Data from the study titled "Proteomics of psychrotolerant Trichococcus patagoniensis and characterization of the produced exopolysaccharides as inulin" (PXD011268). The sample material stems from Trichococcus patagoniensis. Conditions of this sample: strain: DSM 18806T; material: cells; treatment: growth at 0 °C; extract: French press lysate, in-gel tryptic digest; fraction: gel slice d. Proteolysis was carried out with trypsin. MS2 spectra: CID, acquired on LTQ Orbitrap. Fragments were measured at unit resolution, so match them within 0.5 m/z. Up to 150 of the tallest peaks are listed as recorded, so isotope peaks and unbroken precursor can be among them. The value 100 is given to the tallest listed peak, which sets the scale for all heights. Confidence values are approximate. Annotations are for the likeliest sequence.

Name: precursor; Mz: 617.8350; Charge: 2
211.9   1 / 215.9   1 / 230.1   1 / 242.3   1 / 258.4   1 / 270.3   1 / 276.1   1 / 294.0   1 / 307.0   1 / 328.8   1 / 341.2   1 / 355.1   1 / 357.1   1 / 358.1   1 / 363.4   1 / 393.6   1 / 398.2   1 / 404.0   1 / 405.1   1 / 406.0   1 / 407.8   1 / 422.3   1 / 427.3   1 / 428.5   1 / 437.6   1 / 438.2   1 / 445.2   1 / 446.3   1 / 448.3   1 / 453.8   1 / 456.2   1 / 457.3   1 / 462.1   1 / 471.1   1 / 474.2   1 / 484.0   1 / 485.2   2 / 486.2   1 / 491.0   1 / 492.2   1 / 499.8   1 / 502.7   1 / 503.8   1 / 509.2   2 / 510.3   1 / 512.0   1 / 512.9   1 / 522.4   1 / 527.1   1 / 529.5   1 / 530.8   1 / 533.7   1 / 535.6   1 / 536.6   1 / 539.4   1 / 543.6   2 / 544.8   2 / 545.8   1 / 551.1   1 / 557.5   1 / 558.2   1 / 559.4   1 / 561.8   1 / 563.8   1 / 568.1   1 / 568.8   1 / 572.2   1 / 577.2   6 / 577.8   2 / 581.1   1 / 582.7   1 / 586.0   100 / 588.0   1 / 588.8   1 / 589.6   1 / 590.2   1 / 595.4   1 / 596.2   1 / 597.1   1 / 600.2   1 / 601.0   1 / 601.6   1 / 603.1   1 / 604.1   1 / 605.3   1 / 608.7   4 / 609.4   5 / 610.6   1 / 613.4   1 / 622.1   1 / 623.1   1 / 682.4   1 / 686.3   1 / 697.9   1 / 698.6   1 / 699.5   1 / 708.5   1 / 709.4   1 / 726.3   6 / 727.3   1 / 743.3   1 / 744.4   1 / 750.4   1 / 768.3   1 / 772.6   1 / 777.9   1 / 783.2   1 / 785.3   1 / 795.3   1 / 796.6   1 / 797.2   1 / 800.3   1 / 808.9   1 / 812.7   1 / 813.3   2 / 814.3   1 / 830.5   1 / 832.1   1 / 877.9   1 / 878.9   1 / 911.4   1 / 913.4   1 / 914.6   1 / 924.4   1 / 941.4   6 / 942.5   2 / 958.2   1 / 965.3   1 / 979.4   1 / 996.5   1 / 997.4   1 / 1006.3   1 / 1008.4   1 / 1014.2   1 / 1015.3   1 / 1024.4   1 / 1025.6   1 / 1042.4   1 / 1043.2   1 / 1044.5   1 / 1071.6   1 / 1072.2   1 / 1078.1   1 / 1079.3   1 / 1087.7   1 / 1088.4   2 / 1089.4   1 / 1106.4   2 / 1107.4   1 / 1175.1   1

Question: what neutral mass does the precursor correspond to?
Result 1233.655 Da; calc: (m/z − 1.00728) × 2.

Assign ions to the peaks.
y4 (509.2), y4 M+1 (510.3), precursor-H2O²⁺ (608.7), b6 (726.3), b6 M+1 (727.3), b7 (813.3), b7 M+1 (814.3), b8 (941.4), b8 M+1 (942.5), b9 (1088.4), b9 M+1 (1089.4)

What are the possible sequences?
1) RISQQLSQM[Oxidation]K	99%

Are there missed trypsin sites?
The count is 1, after R1.